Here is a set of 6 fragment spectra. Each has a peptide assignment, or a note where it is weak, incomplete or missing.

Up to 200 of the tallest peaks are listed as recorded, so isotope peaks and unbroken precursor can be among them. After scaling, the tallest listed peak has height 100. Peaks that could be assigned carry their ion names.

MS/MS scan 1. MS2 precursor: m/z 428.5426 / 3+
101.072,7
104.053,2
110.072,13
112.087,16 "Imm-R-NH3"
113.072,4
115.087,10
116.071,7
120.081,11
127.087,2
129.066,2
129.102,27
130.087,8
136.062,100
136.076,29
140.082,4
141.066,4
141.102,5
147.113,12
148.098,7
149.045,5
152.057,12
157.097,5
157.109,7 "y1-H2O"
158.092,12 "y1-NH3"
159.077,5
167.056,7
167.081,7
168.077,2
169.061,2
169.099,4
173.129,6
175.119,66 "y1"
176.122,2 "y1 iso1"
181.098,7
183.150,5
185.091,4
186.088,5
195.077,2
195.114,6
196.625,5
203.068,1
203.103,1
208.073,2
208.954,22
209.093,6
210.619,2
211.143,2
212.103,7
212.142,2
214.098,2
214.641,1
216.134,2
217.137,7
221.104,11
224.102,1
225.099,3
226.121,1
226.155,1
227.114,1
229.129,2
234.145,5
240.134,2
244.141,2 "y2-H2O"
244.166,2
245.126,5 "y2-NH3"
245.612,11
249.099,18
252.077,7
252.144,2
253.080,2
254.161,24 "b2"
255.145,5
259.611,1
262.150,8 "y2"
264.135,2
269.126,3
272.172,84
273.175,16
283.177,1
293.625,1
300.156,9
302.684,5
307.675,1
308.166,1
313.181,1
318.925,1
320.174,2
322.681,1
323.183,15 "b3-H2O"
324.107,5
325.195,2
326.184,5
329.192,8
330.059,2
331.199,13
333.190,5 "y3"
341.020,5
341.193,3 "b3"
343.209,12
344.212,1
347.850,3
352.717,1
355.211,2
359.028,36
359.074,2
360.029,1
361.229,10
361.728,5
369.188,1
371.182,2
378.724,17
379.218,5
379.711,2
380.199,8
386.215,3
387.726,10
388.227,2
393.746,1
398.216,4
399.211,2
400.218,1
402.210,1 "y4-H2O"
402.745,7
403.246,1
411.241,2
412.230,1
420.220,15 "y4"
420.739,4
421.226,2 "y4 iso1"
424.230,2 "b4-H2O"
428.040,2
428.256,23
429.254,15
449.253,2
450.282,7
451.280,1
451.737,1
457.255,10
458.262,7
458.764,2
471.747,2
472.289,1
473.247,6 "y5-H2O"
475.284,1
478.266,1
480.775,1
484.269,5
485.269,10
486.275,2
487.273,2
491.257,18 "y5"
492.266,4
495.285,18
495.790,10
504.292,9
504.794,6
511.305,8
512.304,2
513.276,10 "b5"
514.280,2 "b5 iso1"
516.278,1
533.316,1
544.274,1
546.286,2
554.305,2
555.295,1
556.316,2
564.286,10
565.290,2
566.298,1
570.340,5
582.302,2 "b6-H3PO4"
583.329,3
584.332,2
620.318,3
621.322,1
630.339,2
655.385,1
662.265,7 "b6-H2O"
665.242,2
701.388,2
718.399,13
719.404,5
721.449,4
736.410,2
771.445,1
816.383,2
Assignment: RPSTAS[+79.9663]IASASR
Est. probability: 0.85
Runners-up: RPST[+79.9663]ASIASASR (0.10)
Mods: phosphorylation on S6 | Bonds covered: 8 of 11

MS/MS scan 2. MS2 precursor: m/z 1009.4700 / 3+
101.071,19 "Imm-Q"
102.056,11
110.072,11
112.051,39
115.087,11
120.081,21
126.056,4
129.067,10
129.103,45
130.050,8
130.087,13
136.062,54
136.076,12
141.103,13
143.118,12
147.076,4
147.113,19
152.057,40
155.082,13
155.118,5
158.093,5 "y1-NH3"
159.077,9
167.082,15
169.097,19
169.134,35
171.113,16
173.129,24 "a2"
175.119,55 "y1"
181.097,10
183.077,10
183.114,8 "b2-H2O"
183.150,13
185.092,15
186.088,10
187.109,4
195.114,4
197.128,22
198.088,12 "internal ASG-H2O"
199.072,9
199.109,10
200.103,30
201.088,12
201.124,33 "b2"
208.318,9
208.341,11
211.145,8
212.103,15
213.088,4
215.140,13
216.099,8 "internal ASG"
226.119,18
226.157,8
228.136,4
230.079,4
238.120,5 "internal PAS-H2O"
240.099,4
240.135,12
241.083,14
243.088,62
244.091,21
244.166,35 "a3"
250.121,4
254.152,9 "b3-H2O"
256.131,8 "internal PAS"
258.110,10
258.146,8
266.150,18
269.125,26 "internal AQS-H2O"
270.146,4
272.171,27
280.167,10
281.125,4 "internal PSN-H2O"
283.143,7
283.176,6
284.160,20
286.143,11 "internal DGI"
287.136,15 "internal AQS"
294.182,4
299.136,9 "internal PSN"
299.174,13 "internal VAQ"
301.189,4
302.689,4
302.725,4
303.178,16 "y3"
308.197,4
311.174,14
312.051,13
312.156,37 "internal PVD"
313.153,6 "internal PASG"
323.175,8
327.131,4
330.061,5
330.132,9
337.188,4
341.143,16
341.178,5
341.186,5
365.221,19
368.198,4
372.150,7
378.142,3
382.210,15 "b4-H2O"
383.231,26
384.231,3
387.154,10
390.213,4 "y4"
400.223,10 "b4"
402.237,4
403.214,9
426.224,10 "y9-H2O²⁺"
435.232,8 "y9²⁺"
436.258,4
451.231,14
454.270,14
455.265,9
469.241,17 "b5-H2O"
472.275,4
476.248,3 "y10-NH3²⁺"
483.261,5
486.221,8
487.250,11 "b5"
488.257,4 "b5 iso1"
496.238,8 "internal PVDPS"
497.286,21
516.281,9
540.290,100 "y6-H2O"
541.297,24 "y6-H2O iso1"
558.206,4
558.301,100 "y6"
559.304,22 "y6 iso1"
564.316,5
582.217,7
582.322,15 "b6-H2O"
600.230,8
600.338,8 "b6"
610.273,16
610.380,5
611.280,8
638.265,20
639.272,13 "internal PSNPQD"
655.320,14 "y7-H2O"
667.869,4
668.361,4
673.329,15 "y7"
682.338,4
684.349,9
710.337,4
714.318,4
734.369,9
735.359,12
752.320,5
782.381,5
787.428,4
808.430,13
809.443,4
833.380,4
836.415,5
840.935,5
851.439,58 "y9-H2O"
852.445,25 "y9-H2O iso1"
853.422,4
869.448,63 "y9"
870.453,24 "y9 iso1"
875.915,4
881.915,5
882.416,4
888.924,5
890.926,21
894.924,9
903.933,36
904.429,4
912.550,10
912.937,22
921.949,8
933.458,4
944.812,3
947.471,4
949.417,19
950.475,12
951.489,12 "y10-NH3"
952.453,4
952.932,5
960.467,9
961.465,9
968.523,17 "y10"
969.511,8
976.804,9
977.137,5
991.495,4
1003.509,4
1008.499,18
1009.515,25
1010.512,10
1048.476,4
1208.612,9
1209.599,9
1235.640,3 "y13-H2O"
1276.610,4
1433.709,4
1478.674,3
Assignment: TVAQSIPVDPSNPQDGS[+79.9663]DGIVPVDPASGAR
Est. probability: 0.75
Runners-up: TVAQSIPVDPS[+79.9663]NPQDGSDGIVPVDPASGAR (0.10)

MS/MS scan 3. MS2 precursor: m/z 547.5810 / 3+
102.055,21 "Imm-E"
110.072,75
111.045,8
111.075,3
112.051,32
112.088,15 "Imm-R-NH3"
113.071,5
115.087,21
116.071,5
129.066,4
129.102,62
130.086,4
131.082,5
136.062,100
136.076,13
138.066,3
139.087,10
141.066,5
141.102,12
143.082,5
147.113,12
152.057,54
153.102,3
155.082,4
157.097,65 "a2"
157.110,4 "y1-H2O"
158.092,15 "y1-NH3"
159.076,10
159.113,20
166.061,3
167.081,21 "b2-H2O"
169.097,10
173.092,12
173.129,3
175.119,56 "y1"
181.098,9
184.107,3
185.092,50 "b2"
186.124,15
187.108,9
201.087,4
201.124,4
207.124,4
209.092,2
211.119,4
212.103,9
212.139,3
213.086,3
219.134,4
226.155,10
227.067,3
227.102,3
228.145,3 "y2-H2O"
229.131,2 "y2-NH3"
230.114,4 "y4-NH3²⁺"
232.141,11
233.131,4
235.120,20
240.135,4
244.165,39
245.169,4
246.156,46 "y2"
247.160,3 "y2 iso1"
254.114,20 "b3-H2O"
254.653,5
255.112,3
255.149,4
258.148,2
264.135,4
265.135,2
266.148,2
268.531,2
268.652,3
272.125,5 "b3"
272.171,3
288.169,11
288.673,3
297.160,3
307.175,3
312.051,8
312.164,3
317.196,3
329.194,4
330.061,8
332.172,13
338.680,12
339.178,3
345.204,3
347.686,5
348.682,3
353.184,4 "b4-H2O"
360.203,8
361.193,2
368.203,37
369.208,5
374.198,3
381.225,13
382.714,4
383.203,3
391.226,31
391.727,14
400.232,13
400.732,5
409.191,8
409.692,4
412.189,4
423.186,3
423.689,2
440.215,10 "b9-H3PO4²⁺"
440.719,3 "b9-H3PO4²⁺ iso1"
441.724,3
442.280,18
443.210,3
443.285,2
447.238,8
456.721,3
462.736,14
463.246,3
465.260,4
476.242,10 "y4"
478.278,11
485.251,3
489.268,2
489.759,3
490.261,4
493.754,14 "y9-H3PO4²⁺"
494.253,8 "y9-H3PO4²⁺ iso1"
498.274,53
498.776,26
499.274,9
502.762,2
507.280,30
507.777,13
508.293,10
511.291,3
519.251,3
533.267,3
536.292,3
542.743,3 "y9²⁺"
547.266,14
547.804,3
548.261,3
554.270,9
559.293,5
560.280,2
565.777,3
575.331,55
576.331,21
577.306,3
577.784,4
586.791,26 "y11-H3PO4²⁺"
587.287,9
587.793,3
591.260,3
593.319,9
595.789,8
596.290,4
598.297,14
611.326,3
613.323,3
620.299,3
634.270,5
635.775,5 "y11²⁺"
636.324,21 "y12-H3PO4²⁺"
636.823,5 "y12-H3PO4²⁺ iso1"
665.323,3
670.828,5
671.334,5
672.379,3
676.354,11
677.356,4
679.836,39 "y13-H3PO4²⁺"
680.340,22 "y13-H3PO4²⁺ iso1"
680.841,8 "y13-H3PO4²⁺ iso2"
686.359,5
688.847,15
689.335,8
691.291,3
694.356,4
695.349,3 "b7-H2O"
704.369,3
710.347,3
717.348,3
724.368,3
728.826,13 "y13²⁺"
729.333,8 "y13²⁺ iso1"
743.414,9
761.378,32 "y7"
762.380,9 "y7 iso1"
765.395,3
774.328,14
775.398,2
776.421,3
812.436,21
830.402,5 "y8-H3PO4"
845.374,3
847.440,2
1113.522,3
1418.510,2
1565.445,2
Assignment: SPSVADRS[+79.9663]PSTTEAR
Est. probability: 0.95
Runners-up: n/a
Mods: phosphorylation on S8 | Bonds covered: 8 of 14

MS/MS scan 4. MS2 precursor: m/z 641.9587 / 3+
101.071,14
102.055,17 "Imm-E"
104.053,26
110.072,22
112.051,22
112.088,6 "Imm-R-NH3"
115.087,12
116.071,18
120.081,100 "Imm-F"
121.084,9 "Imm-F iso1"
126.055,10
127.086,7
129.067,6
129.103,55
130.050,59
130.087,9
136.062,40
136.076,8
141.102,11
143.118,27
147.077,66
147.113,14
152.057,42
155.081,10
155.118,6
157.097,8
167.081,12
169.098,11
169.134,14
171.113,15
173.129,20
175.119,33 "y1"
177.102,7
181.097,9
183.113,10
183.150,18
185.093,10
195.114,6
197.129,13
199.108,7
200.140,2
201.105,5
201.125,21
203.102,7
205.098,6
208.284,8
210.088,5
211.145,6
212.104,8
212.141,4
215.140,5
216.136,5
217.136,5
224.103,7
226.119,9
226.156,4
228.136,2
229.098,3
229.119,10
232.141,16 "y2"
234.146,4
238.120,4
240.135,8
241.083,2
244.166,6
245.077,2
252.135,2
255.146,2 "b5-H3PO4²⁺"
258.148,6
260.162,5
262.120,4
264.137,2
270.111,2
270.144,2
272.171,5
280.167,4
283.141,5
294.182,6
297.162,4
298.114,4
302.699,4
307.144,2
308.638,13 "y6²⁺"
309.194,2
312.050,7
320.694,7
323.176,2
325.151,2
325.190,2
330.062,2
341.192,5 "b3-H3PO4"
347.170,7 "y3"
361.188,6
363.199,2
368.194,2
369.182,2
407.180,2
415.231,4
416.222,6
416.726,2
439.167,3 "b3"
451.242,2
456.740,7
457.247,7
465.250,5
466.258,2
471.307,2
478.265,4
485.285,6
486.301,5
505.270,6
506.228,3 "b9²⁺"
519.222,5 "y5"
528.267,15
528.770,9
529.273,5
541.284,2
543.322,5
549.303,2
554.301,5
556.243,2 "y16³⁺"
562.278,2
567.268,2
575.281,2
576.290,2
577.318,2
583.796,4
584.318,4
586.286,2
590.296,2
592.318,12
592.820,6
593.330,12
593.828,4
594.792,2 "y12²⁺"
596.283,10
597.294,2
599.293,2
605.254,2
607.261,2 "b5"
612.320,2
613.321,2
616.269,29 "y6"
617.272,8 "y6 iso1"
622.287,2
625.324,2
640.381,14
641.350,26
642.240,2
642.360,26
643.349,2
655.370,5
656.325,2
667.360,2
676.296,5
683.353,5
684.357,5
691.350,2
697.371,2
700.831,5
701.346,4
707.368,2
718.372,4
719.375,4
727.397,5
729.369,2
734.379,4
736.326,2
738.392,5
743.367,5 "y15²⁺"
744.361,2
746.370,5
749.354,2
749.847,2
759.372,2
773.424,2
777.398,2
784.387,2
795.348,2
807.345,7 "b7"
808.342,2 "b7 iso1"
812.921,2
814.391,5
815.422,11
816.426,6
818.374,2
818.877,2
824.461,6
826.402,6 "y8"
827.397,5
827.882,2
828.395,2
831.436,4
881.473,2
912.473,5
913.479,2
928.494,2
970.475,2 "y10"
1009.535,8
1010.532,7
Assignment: RTT[+79.9663]PAEAFGSPIPGDDGR
Est. probability: 0.55
Runners-up: RTTPAEAFGS[+79.9663]PIPGDDGR (0.15); RT[+79.9663]TPAEAFGSPIPGDDGR (0.15)

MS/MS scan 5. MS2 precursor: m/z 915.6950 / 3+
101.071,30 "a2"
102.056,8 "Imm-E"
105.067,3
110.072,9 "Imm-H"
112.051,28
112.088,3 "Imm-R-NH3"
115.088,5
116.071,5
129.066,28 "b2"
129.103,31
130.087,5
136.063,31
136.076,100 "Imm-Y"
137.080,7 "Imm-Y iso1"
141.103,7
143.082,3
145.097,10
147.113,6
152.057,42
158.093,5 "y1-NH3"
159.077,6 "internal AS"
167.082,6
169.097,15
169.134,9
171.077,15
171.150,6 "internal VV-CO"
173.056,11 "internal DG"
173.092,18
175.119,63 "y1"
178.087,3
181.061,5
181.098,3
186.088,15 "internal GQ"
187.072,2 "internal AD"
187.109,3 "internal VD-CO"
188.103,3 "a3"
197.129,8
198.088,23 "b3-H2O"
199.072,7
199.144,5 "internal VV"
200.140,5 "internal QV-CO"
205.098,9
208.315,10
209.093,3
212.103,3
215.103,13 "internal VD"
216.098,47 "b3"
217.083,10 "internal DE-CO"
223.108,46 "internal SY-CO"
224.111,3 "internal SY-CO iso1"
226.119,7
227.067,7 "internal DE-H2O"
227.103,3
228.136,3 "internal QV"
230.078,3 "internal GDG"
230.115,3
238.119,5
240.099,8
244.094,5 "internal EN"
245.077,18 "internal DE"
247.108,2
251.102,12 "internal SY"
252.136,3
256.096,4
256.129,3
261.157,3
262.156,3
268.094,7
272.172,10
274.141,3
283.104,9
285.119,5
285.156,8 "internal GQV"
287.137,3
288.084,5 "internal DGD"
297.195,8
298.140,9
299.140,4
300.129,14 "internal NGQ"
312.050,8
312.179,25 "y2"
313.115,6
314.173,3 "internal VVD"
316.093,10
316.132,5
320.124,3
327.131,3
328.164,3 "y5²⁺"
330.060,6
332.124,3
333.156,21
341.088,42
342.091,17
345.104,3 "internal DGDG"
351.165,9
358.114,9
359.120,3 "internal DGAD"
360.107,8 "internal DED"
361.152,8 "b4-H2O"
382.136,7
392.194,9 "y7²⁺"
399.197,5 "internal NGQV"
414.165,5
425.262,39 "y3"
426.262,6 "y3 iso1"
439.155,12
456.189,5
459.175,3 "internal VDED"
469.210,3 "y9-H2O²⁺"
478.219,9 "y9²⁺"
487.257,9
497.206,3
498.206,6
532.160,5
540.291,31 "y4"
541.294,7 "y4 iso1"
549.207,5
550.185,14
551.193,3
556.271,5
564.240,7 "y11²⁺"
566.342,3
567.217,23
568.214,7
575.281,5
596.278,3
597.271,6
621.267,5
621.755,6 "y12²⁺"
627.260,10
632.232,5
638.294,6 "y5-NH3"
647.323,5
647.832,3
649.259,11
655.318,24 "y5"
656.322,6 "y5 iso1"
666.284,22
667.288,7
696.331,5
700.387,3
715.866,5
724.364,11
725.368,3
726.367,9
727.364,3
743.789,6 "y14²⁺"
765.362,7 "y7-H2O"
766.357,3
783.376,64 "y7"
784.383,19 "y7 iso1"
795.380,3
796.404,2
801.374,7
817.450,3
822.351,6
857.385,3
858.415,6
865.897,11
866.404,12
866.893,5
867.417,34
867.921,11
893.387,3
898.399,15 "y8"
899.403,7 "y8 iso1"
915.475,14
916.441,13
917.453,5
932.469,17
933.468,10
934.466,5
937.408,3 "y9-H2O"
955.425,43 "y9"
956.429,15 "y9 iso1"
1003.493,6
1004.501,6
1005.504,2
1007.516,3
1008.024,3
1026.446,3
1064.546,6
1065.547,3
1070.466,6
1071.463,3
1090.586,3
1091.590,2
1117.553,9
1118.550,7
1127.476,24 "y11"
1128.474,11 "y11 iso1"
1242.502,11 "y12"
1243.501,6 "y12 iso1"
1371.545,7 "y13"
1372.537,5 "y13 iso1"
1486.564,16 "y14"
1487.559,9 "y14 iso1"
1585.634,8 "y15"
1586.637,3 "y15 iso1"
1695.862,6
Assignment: GASYSS[+79.9663]ENGQVVDEDGDGDGADDLHR
Est. probability: 0.70
Runners-up: GASYS[+79.9663]SENGQVVDEDGDGDGADDLHR (0.20)

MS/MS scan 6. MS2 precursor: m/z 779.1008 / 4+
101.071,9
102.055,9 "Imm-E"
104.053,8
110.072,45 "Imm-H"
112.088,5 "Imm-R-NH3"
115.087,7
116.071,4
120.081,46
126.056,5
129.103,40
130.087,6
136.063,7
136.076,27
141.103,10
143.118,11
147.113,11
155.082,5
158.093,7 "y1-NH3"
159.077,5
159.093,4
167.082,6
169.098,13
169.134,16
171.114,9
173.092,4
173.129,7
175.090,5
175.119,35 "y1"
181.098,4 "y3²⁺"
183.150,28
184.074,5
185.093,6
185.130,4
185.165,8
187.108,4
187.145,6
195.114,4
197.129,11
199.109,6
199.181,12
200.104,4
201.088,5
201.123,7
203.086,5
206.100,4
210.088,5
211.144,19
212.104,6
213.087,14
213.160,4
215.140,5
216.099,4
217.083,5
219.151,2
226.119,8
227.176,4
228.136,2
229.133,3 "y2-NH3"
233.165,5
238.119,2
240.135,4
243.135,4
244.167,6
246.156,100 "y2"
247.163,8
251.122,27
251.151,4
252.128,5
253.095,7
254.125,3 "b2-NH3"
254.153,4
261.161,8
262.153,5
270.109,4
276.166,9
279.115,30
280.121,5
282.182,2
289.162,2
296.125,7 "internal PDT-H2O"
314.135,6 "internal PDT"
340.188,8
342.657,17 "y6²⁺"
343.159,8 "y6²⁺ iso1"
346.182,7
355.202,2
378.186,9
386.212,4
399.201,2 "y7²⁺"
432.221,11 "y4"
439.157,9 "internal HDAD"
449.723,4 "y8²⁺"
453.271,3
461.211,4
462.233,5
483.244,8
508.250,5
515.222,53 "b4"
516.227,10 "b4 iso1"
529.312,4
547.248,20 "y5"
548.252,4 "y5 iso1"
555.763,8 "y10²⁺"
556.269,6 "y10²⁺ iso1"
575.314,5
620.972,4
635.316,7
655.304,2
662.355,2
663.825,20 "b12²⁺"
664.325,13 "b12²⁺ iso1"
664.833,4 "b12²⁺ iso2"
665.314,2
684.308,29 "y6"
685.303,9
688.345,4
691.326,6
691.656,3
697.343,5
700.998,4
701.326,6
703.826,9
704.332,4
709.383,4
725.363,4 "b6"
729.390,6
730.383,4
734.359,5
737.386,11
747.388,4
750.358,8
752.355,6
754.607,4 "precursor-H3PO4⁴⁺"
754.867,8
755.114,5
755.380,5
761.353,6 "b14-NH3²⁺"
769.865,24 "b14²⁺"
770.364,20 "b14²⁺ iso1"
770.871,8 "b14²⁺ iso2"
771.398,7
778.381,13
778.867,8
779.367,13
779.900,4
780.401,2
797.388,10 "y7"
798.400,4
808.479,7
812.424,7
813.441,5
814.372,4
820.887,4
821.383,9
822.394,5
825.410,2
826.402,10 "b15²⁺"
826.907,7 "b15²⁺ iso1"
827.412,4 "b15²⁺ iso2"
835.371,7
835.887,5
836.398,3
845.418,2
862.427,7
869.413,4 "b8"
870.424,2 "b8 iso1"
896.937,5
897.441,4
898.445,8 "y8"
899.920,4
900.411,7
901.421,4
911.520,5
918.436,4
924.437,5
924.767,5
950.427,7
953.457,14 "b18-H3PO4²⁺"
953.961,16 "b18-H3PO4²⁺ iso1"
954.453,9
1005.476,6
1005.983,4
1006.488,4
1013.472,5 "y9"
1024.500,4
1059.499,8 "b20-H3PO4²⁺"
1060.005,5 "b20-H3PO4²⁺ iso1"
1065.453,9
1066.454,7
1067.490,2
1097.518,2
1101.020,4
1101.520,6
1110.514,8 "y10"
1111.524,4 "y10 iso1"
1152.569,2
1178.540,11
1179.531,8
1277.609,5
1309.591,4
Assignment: NREDPLSGVSRDPDLAS[+79.9663]NPDTIHDADAR
Est. probability: 0.90
Runners-up: n/a
Mods: phosphorylation on S17 | Bonds covered: 16 of 27

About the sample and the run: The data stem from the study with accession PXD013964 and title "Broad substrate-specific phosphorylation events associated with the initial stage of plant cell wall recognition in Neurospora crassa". Species of origin: Neurospora crassa. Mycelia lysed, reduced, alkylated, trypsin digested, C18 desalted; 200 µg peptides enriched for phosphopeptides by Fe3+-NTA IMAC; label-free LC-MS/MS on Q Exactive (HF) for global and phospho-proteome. The digest was prepared with trypsin.